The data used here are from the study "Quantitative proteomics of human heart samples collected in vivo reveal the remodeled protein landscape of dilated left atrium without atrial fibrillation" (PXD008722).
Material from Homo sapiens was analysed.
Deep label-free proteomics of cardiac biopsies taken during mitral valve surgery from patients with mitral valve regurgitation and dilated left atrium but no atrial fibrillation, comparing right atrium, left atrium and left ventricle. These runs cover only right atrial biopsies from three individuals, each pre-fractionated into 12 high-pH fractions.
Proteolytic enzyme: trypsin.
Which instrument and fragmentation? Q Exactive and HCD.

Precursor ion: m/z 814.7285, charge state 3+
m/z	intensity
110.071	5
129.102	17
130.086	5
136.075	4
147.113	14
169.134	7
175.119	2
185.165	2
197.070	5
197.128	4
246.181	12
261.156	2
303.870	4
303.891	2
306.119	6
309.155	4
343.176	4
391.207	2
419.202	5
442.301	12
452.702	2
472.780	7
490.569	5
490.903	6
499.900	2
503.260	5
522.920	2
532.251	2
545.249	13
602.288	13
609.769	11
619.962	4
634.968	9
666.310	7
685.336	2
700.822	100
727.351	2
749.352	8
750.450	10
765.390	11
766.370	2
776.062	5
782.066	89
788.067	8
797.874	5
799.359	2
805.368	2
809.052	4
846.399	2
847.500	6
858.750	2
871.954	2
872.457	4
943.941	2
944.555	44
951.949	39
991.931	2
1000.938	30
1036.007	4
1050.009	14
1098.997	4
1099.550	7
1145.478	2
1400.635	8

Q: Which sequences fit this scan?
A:
1. AGTRTDSREDEIS[+79.9663]PPPPNPVVK: 99%

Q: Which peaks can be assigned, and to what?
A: y1 147.11, y2 246.18, y4 442.30, y7 750.45, y8 847.50, y9 944.56, y9++ 472.78, b6 602.29, b10++ 545.25, b11++ 609.77, b12++ 666.31, b18++ 1000.94, b20++ 1099.00, y1-H2O 129.10, y1-NH3 130.09, y16-H3PO4++ 871.95, b13-H3PO4 1400.64, b13-H3PO4++ 700.82, b14-H3PO4++ 749.35, b15-H3PO4++ 797.87, b16-H3PO4++ 846.40, b18-H3PO4++ 951.95, b18-H2O++ 991.93, b20-H3PO4++ 1050.01, b21-H3PO4++ 1099.55, p-H3PO4+++ 782.07, p-NH3+++ 809.05, int. PV-CO 169.13, int. PV 197.13, int. PPN 309.16, int. PPPPN 503.26, y16-H3PO4++ iso1 872.46

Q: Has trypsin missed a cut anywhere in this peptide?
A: Yes, 2: after R4 and R8.

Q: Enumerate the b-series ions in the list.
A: b6, b10, b11, b12, b18 and b20.